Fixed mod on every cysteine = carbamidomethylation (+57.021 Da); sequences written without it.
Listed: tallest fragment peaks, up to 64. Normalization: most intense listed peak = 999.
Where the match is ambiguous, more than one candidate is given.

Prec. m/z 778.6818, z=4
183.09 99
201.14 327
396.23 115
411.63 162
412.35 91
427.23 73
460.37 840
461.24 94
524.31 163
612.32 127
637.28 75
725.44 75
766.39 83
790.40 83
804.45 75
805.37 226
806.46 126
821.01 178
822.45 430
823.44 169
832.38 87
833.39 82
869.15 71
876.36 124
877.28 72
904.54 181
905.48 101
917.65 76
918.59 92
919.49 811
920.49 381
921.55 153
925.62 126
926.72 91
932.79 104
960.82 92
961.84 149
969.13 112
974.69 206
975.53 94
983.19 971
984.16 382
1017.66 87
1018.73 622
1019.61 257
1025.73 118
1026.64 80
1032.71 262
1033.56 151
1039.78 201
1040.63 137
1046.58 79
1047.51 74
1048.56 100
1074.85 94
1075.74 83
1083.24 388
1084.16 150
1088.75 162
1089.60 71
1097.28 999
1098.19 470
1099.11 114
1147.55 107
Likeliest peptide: DLPR(+10)PSEVNETILR(+10)PLNVEPPLTDLQK(+8)
Match confidence: 0.99
Molecular formula: C118[13C]18H227N27[15N]10O44; Theoretical neutral mass: 3110.6970 Da; Precursor mass error: +0.4 ppm; Share of listed intensity explained: 53%; Organism: Homo sapiens
Peak assignments: b19++ (1097.28); y17++ or b17++ (983.19); y8++ (460.37); y8 (919.49); y7 (822.45); y8 isotope (920.49); a2 (201.14); b18++ (1032.71); b7 (805.37); b8 (904.54); b14++ (821.01); y7 isotope (823.44); y5 (612.32); b7 isotope (806.46); y15++ or a8 (876.36); y3 (396.23); b10 or y10 (1147.55); y16++ (932.79); b8 isotope (905.48); y9 (1048.56); y7-H2O (804.45); y6 (725.44)

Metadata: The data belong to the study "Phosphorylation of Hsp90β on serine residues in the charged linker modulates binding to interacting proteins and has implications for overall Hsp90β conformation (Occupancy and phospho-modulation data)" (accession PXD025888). Organism(s): Homo sapiens. The mass spectrometer was Orbitrap Fusion. Fragment masses are of low resolution, good to about 0.5 m/z.